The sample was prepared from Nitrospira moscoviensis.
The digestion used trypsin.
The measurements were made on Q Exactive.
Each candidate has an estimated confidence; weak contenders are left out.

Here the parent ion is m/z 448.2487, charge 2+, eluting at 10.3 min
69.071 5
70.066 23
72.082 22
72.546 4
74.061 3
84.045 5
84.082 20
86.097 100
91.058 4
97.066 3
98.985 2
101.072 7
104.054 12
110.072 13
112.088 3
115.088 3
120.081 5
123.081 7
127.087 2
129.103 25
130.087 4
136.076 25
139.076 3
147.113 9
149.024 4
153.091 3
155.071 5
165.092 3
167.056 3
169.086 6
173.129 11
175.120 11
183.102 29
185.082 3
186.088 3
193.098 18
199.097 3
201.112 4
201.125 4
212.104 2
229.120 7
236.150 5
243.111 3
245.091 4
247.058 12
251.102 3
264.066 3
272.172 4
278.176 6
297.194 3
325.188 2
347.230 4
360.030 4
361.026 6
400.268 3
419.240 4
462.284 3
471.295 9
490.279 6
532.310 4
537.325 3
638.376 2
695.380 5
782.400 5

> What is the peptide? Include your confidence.
ISYGQTVK - 99%

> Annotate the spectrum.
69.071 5 ?
70.066 23 ?
72.082 22 imm. V
72.546 4 ?
74.061 3 imm. T
84.045 5 imm. Q-NH3
84.082 20 imm. K-NH3
86.097 100 imm. L/I
91.058 4 ?
97.066 3 ?
98.985 2 ?
101.072 7 imm. Q
104.054 12 ?
110.072 13 ?
112.088 3 ?
115.088 3 ?
120.081 5 ?
123.081 7 ?
127.087 2 ?
129.103 25 y1-H2O
130.087 4 y1-NH3
136.076 25 imm. Y
139.076 3 ?
147.113 9 y1
149.024 4 ?
153.091 3 ?
155.071 5 ?
165.092 3 ?
167.056 3 ?
169.086 6 ?
173.129 11 a2
175.120 11 ?
183.102 29 ?
185.082 3 ?
186.088 3 ?
193.098 18 ?
199.097 3 ?
201.112 4 ?
201.125 4 b2
212.104 2 ?
229.120 7 ?
236.150 5 ?
243.111 3 ?
245.091 4 ?
247.058 12 ?
251.102 3 ?
264.066 3 ?
272.172 4 ?
278.176 6 ?
297.194 3 ?
325.188 2 ?
347.230 4 y3
360.030 4 ?
361.026 6 ?
400.268 3 ?
419.240 4 ?
462.284 3 ?
471.295 9 ?
490.279 6 ?
532.310 4 y5
537.325 3 ?
638.376 2 ?
695.380 5 y6
782.400 5 y7